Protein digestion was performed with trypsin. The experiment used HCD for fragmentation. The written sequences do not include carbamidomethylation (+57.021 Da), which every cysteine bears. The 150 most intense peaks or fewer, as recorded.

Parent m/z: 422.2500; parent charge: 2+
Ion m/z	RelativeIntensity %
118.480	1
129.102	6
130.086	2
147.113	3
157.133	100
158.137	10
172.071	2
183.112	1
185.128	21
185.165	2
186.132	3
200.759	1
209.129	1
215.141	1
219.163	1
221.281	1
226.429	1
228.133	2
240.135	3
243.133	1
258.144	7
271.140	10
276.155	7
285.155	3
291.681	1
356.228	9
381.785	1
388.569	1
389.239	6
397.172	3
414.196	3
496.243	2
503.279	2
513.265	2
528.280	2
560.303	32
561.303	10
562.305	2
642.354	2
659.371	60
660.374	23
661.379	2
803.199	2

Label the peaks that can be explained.
y1-H2O = 129.102; y1-NH3 = 130.086; y1 = 147.113; a2 = 157.133; a2 isotope = 158.137; int. GN = 172.071; b2 = 185.128; b2 isotope = 186.132; int. LE-CO = 215.141; int. NL = 228.133; int. LE = 243.133; y2-H2O = 258.144; int. VGN = 271.140; y2 = 276.155; int. GNL = 285.155; y3 = 389.239; int. GNLE = 414.196; y4 = 503.279; y5 = 560.303; y5 isotope = 561.303; y5 2nd isotope = 562.305; y6 = 659.371; y6 isotope = 660.374; y6 2nd isotope = 661.379

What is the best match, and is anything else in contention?
1) AIVGNLEK: almost certain

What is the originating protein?
Flagellum-associated coiled-coil domain-containing protein 1 (FLACC1, Q96Q35), residues 369 to 376.

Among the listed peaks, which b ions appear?
b2.

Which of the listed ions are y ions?
y1, y2, y3, y4, y5 and y6.